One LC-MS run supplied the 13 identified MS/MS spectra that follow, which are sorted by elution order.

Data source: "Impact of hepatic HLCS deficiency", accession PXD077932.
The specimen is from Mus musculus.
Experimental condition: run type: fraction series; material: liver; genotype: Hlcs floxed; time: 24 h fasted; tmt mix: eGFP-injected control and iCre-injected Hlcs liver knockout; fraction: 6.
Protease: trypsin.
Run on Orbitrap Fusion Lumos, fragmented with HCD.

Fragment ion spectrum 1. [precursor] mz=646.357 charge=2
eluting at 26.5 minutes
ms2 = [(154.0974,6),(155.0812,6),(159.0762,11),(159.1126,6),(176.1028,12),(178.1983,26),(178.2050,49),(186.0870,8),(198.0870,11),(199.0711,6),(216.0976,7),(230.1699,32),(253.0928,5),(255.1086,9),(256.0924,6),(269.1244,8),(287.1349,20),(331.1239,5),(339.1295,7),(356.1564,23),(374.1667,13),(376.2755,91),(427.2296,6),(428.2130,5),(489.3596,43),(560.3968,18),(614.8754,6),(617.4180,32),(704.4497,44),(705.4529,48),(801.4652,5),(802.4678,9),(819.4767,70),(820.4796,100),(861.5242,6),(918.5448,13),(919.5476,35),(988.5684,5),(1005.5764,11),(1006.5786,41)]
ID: TGQSVDSGAIK(+229.16) - 99%
PTMs: a TMT 6/10/11-plex tag on K11; Calculated mass: 1290.6982 Da; Bond coverage: 9 of 10; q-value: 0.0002; From protein: Golgi-associated PDZ and coiled-coil motif-containing protein (Gopc, Q8BH60); Organism: Mus musculus
Assigned peaks: [(376.2755, "y1"), (489.3596, "y2"), (560.3968, "y3"), (617.4180, "y4"), (704.4497, "y5"), (819.4767, "y6"), (918.5448, "y7"), (1005.5764, "y8"), (159.0762, "b2"), (287.1349, "b3"), (374.1667, "b4"), (801.4652, "y6-18"), (269.1244, "b3-18"), (356.1564, "b4-18"), (186.0870, "int(GQ)"), (198.0870, "int(QS-18)"), (216.0976, "int(QS)"), (331.1239, "int(DSGA)"), (230.1699, "whole tag")]

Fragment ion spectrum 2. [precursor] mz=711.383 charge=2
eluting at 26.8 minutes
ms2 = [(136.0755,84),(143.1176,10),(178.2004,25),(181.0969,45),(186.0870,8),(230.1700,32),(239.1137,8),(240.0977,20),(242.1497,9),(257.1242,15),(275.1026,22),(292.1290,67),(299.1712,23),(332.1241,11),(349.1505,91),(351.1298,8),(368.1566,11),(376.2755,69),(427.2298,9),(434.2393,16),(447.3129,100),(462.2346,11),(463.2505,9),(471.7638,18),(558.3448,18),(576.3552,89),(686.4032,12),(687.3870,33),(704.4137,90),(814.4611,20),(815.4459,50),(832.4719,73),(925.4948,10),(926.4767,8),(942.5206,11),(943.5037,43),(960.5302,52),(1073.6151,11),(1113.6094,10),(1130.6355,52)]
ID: YQGLQQQEAK(+229.16) - 99%
PTMs: a TMT 6/10/11-plex tag on K10; Calculated mass: 1420.7513 Da; Bond coverage: 8 of 9; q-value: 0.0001; From protein: Early endosome antigen 1 (Eea1, Q8BL66); Organism: Mus musculus
Assigned peaks: [(376.2755, "y1"), (447.3129, "y2"), (576.3552, "y3"), (704.4137, "y4"), (832.4719, "y5"), (960.5302, "y6"), (1073.6151, "y7"), (1130.6355, "y8"), (292.1290, "b2"), (349.1505, "b3"), (462.2346, "b4"), (558.3448, "y3-18"), (686.4032, "y4-18"), (687.3870, "y4-17"), (814.4611, "y5-18"), (815.4459, "y5-17"), (942.5206, "y6-18"), (943.5037, "y6-17"), (471.7638, "y6-18^2"), (1113.6094, "y8-17"), (275.1026, "b2-17"), (332.1241, "b3-17"), (434.2393, "a4"), (186.0870, "int(QG)"), (242.1497, "int(LQ)"), (257.1242, "int(QQ)"), (299.1712, "int(QGL)"), (427.2298, "int(QGLQ)"), (136.0755, "immonium Y"), (230.1700, "whole tag")]

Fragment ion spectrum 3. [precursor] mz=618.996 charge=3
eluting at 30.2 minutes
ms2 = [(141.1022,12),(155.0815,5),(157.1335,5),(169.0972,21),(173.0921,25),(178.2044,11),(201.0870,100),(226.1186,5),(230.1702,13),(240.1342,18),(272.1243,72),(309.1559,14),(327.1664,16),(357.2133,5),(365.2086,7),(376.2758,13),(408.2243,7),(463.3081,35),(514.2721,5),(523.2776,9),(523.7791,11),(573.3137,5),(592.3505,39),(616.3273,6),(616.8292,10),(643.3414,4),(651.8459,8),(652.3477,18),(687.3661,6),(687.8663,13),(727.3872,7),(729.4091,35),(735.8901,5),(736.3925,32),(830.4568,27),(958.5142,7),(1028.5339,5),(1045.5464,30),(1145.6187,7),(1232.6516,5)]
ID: AEALPAASVSQTHESK(+229.16) - 99%
PTMs: a TMT 6/10/11-plex tag on K16; Calculated mass: 1853.9686 Da; Bond coverage: 13 of 15; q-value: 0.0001; From protein: WASH complex subunit 2 (Washc2, Q6PGL7); Organism: Mus musculus
Assigned peaks: [(376.2758, "y1"), (463.3081, "y2"), (592.3505, "y3"), (729.4091, "y4"), (365.2086, "y4^2"), (830.4568, "y5"), (958.5142, "y6"), (1045.5464, "y7"), (523.2776, "y7^2"), (616.3273, "y9^2"), (651.8459, "y10^2"), (687.3661, "y11^2"), (735.8901, "y12^2"), (201.0870, "b2"), (272.1243, "b3"), (514.2721, "y7-18^2"), (173.0921, "a2"), (141.1022, "int(PA-28)"), (169.0972, "int(PA)"), (240.1342, "int(PAA)"), (327.1664, "int(PAAS)"), (230.1702, "whole tag"), (523.7791, "y7^2+i"), (616.8292, "y9^2+i")]

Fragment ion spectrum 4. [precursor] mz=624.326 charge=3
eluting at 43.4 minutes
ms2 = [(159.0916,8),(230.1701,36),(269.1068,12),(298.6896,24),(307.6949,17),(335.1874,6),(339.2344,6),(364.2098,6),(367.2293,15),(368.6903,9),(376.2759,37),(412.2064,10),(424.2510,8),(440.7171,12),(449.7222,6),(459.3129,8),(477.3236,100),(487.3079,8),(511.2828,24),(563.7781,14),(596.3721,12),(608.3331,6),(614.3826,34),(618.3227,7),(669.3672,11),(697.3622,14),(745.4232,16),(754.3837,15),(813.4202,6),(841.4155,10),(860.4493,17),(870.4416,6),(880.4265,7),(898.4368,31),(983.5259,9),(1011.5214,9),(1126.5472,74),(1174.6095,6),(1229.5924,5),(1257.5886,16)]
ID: (+229.16)-HGSWGSGLDMHTK(+229.16) - 99%
PTMs: a TMT 6/10/11-plex tag on the N-terminus and a TMT 6/10/11-plex tag on K13; Calculated mass: 1869.9561 Da; Bond coverage: 12 of 12; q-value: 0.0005; From protein: Betaine--homocysteine S-methyltransferase 1 (Bhmt, O35490); Organism: Mus musculus
Assigned peaks: [(376.2759, "y1"), (477.3236, "y2"), (614.3826, "y3"), (307.6949, "y3^2"), (745.4232, "y4"), (860.4493, "y5"), (1174.6095, "y9"), (367.2293, "b1"), (424.2510, "b2"), (511.2828, "b3"), (697.3622, "b4"), (754.3837, "b5"), (841.4155, "b6"), (898.4368, "b7"), (449.7222, "b7^2"), (1011.5214, "b8"), (1126.5472, "b9"), (563.7781, "b9^2"), (1257.5886, "b10"), (459.3129, "y2-18"), (596.3721, "y3-18"), (298.6896, "y3-18^2"), (364.2098, "y4-18^2"), (368.6903, "b5-18^2"), (412.2064, "b6-18^2"), (880.4265, "b7-18"), (440.7171, "b7-18^2"), (339.2344, "a1"), (669.3672, "a4"), (813.4202, "a6"), (870.4416, "a7"), (983.5259, "a8"), (1229.5924, "a10"), (618.3227, "prec-18^3"), (269.1068, "int(MH)"), (159.0916, "immonium W"), (230.1701, "whole tag")]

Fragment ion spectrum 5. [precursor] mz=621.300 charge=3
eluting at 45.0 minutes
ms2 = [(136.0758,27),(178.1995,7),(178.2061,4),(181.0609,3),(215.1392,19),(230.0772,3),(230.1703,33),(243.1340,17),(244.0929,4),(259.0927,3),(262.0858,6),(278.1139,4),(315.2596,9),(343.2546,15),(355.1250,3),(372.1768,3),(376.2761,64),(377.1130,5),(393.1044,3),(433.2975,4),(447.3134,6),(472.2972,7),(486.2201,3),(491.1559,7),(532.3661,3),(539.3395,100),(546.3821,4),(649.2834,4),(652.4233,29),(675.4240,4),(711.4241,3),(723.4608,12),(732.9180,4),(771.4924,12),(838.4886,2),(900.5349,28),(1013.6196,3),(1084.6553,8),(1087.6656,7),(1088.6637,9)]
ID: LEENYNM(+15.99)NDALYK(+229.16) - 99%
PTMs: oxidation on M7 and a TMT 6/10/11-plex tag on K13; Calculated mass: 1860.8767 Da; Bond coverage: 9 of 12; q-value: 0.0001
Assigned peaks: [(376.2761, "y1"), (539.3395, "y2"), (652.4233, "y3"), (723.4608, "y4"), (838.4886, "y5"), (243.1340, "b2"), (372.1768, "b3"), (486.2201, "b4"), (649.2834, "b5"), (215.1392, "a2"), (230.0772, "int(ND)"), (244.0929, "int(EN)"), (259.0927, "int(EE)"), (262.0858, "int(NM(+15.99))"), (278.1139, "int(NY)"), (377.1130, "int(M(+15.99)ND)"), (491.1559, "int(NM(+15.99)ND)"), (136.0758, "immonium Y"), (230.1703, "whole tag")]

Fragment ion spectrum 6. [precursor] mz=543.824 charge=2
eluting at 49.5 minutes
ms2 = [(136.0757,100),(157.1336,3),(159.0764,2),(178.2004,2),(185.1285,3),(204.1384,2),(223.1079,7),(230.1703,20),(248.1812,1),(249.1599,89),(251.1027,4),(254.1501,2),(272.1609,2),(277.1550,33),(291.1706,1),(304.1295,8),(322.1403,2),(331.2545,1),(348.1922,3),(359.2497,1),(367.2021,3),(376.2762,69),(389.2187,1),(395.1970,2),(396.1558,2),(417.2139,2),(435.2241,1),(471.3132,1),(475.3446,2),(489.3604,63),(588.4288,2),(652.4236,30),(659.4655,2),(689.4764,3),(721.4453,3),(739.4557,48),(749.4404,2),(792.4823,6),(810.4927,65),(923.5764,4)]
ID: YLASYLK(+229.16) - 99%
PTMs: a TMT 6/10/11-plex tag on K7; Calculated mass: 1085.6324 Da; Bond coverage: 6 of 6; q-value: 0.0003
Assigned peaks: [(376.2762, "y1"), (489.3604, "y2"), (652.4236, "y3"), (739.4557, "y4"), (810.4927, "y5"), (923.5764, "y6"), (277.1550, "b2"), (348.1922, "b3"), (435.2241, "b4"), (359.2497, "y1-17"), (721.4453, "y4-18"), (792.4823, "y5-18"), (417.2139, "b4-18"), (249.1599, "a2"), (157.1336, "int(LA-28)"), (159.0764, "int(AS)"), (185.1285, "int(LA)"), (223.1079, "int(SY-28)"), (251.1027, "int(SY)"), (254.1501, "int(LAS-18)"), (272.1609, "int(LAS)"), (304.1295, "int(ASY-18)"), (322.1403, "int(ASY)"), (136.0757, "immonium Y"), (230.1703, "whole tag")]

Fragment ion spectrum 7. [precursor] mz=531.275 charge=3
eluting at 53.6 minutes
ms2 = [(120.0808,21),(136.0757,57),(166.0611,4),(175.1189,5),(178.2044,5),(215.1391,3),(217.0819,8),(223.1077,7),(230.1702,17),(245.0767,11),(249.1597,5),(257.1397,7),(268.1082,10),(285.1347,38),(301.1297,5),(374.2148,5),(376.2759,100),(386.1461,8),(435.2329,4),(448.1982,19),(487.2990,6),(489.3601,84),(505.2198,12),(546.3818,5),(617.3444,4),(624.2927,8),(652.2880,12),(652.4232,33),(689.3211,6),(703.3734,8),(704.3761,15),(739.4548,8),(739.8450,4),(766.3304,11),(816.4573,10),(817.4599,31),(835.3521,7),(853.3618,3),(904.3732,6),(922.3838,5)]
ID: FHYGFNSSYLK(+229.16) - 99%
PTMs: a TMT 6/10/11-plex tag on K11; Calculated mass: 1590.8034 Da; Bond coverage: 9 of 10; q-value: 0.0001; From protein: Epoxide hydrolase 1 (Ephx1, Q9D379); Organism: Mus musculus
Assigned peaks: [(376.2759, "y1"), (489.3601, "y2"), (652.4232, "y3"), (739.4548, "y4"), (285.1347, "b2"), (448.1982, "b3"), (505.2198, "b4"), (652.2880, "b5"), (766.3304, "b6"), (853.3618, "b7"), (835.3521, "b7-18"), (922.3838, "b8-18"), (257.1397, "a2"), (624.2927, "a5"), (301.1297, "int(HY)"), (120.0808, "immonium F"), (136.0757, "immonium Y"), (230.1702, "whole tag")]

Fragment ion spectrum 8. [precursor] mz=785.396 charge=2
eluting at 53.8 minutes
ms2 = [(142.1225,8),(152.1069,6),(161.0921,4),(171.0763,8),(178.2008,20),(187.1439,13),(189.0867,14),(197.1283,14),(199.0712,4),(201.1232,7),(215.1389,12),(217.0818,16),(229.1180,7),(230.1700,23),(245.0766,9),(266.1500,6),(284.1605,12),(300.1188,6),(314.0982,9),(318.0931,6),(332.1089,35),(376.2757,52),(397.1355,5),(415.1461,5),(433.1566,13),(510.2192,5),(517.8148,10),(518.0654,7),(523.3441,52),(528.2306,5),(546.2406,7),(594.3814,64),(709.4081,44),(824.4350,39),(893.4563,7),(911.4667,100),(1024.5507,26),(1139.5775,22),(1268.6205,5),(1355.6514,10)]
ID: LTSEDLSDDAFK(+229.16) - 99%
PTMs: a TMT 6/10/11-plex tag on K12; Calculated mass: 1568.7773 Da; Bond coverage: 10 of 11; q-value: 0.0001; From protein: Dimethylglycine dehydrogenase, mitochondrial (Dmgdh, Q9DBT9); Organism: Mus musculus
Assigned peaks: [(376.2757, "y1"), (523.3441, "y2"), (594.3814, "y3"), (709.4081, "y4"), (824.4350, "y5"), (911.4667, "y6"), (1024.5507, "y7"), (1139.5775, "y8"), (1268.6205, "y9"), (1355.6514, "y10"), (215.1389, "b2"), (546.2406, "b5"), (893.4563, "y6-18"), (197.1283, "b2-18"), (284.1605, "b3-18"), (528.2306, "b5-18"), (187.1439, "a2"), (161.0921, "int(TS-28)"), (171.0763, "int(TS-18)"), (189.0867, "int(TS)"), (199.0712, "int(SE-18)"), (201.1232, "int(LS)"), (217.0818, "int(SE)"), (229.1180, "int(DL)"), (245.0766, "int(ED)"), (314.0982, "int(SED-18)"), (318.0931, "int(SDD)"), (332.1089, "int(SED)"), (433.1566, "int(TSED)"), (230.1700, "whole tag")]

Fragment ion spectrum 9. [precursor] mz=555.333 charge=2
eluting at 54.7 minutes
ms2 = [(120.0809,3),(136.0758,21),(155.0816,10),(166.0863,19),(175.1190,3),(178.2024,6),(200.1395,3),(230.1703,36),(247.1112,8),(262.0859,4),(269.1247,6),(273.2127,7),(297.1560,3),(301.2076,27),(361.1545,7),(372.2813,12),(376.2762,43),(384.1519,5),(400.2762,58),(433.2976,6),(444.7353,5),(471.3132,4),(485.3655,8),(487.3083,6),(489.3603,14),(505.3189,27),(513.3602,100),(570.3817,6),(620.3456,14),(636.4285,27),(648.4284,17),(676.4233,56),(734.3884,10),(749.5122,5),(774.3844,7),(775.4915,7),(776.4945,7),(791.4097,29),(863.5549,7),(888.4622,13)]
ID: VM(+15.99)NIFLK(+229.16) - 99%
PTMs: oxidation on M2 and a TMT 6/10/11-plex tag on K7; Calculated mass: 1108.6517 Da; Bond coverage: 5 of 6; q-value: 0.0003; From protein: Complement C3 (C3, P01027); Organism: Mus musculus
Assigned peaks: [(376.2762, "y1"), (489.3603, "y2"), (636.4285, "y3"), (749.5122, "y4"), (863.5549, "y5"), (247.1112, "b2"), (361.1545, "b3"), (734.3884, "b6"), (297.1560, "b3-64"), (120.0809, "immonium F"), (230.1703, "whole tag")]

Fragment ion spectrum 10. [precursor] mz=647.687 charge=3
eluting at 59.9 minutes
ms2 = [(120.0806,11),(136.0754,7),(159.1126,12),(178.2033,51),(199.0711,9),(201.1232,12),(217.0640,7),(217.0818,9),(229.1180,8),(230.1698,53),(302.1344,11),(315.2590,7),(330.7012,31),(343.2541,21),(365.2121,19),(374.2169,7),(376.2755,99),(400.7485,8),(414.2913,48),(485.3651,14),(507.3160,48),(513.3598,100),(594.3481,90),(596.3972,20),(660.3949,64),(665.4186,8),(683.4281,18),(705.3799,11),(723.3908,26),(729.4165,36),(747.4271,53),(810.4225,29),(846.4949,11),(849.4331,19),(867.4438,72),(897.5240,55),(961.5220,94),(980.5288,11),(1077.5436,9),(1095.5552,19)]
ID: (+229.16)-LAVM(+15.99)SVDLGSESMK(+229.16) - 99%
PTMs: a TMT 6/10/11-plex tag on the N-terminus, oxidation on M4 and a TMT 6/10/11-plex tag on K14; Calculated mass: 1940.0364 Da; Bond coverage: 13 of 13; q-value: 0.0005; From protein: Hypoxia up-regulated protein 1 (Hyou1, Q9JKR6); Organism: Mus musculus
Assigned peaks: [(376.2755, "y1"), (507.3160, "y2"), (594.3481, "y3"), (723.3908, "y4"), (810.4225, "y5"), (867.4438, "y6"), (980.5288, "y7"), (1095.5552, "y8"), (343.2541, "b1"), (414.2913, "b2"), (513.3598, "b3"), (660.3949, "b4"), (747.4271, "b5"), (846.4949, "b6"), (961.5220, "b7"), (705.3799, "y4-18"), (849.4331, "y6-18"), (1077.5436, "y8-18"), (596.3972, "b4-64"), (683.4281, "b5-64"), (729.4165, "b5-18"), (897.5240, "b7-64"), (315.2590, "a1"), (485.3651, "a3"), (199.0711, "int(SE-18)"), (201.1232, "int(DL-28)"), (217.0818, "int(SE)"), (229.1180, "int(DL)"), (302.1344, "int(SVD)"), (230.1698, "whole tag")]

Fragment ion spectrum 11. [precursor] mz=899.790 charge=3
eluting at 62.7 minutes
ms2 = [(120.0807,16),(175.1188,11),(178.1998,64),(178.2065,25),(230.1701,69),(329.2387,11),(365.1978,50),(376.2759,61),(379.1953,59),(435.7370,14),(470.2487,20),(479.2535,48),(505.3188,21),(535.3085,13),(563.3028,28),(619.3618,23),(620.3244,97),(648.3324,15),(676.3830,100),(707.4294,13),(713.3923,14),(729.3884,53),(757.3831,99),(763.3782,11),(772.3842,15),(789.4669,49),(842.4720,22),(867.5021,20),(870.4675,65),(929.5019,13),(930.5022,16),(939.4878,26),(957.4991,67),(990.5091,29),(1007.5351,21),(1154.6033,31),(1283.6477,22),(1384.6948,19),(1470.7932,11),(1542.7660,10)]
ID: (+229.16)-EGFGHLSPTGTTEFW(+31.99)LGNEK(+229.16) - 90%
PTMs: a TMT 6/10/11-plex tag on the N-terminus, dioxidation on W15 and a TMT 6/10/11-plex tag on K20; Calculated mass: 2696.3488 Da; Bond coverage: 15 of 19; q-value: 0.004; From protein: Fibrinogen gamma chain (Fgg, Q8VCM7); Organism: Mus musculus
Assigned peaks: [(376.2759, "y1"), (505.3188, "y2"), (619.3618, "y3"), (676.3830, "y4"), (789.4669, "y5"), (1007.5351, "y6"), (1154.6033, "y7"), (1283.6477, "y8"), (1384.6948, "y9"), (1542.7660, "y11"), (563.3028, "b3"), (620.3244, "b4"), (757.3831, "b5"), (379.1953, "b5^2"), (870.4675, "b6"), (435.7370, "b6^2"), (957.4991, "b7"), (479.2535, "b7^2"), (772.3842, "b13^2"), (990.5091, "y6-17"), (939.4878, "b7-18"), (470.2487, "b7-18^2"), (648.3324, "b11-18^2"), (763.3782, "b13-18^2"), (535.3085, "a3"), (729.3884, "a5"), (842.4720, "a6"), (929.5019, "a7"), (120.0807, "immonium F"), (230.1701, "whole tag")]

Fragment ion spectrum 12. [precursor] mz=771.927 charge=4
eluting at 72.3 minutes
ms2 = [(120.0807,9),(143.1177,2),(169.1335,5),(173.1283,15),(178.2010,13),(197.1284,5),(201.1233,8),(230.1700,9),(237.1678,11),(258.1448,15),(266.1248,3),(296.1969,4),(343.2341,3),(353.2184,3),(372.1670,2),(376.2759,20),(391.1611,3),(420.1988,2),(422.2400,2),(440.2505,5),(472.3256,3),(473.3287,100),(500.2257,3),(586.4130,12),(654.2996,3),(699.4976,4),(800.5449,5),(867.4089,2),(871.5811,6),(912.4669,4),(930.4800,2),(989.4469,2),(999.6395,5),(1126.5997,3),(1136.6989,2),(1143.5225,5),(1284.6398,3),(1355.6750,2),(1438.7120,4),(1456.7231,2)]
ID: SLGLSLEETPVVFENVSFHQATILPK(+229.16) - 90%
PTMs: a TMT 6/10/11-plex tag on K26; Calculated mass: 3083.6746 Da; Bond coverage: 12 of 25; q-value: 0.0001; From protein: Fatty acid synthase (Fasn, P19096); Organism: Mus musculus
Assigned peaks: [(376.2759, "y1"), (473.3287, "y2"), (237.1678, "y2^2"), (586.4130, "y3"), (699.4976, "y4"), (800.5449, "y5"), (871.5811, "y6"), (999.6395, "y7"), (1136.6989, "y8"), (201.1233, "b2"), (258.1448, "b3"), (930.4800, "b9"), (1126.5997, "b11"), (353.2184, "b4-18"), (440.2505, "b5-18"), (912.4669, "b9-18"), (173.1283, "a2"), (169.1335, "int(PV-28)"), (197.1284, "int(PV)"), (266.1248, "int(HQ)"), (296.1969, "int(PVV)"), (372.1670, "int(SFH)"), (391.1611, "int(FEN)"), (500.2257, "int(SFHQ)"), (120.0807, "immonium F"), (230.1700, "whole tag")]

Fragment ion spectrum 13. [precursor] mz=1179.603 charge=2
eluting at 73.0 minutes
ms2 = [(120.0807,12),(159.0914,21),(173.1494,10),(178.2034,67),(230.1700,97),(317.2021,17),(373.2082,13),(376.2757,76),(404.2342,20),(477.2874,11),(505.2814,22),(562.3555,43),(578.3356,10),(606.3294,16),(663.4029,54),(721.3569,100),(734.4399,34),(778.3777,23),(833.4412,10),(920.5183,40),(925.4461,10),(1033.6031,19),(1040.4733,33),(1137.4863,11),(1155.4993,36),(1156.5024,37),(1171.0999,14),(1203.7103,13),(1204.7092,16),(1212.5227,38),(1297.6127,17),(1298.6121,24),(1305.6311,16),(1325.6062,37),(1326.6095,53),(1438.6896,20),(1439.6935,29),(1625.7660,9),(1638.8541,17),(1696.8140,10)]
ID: (+229.16)-SSTTN(+0.98)GFDDGIIWATWK(+229.16) - 99%
PTMs: a TMT 6/10/11-plex tag on the N-terminus, deamidation on N5 and a TMT 6/10/11-plex tag on K17; Calculated mass: 2357.1945 Da; Bond coverage: 16 of 16; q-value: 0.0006; From protein: Fibrinogen gamma chain (Fgg, Q8VCM7); Organism: Mus musculus
Assigned peaks: [(376.2757, "y1"), (562.3555, "y2"), (663.4029, "y3"), (734.4399, "y4"), (920.5183, "y5"), (1033.6031, "y6"), (1203.7103, "y8"), (317.2021, "b1"), (404.2342, "b2"), (505.2814, "b3"), (606.3294, "b4"), (721.3569, "b5"), (778.3777, "b6"), (925.4461, "b7"), (1040.4733, "b8"), (1155.4993, "b9"), (1212.5227, "b10"), (1325.6062, "b11"), (1438.6896, "b12"), (1137.4863, "b9-18"), (477.2874, "a3"), (578.3356, "a4"), (1297.6127, "a11"), (1171.0999, "prec-17^2"), (120.0807, "immonium F"), (159.0914, "immonium W"), (230.1700, "whole tag"), (1156.5024, "b9+i"), (1204.7092, "y8+i"), (1298.6121, "a11+i"), (1326.6095, "b11+i"), (1439.6935, "b12+i")]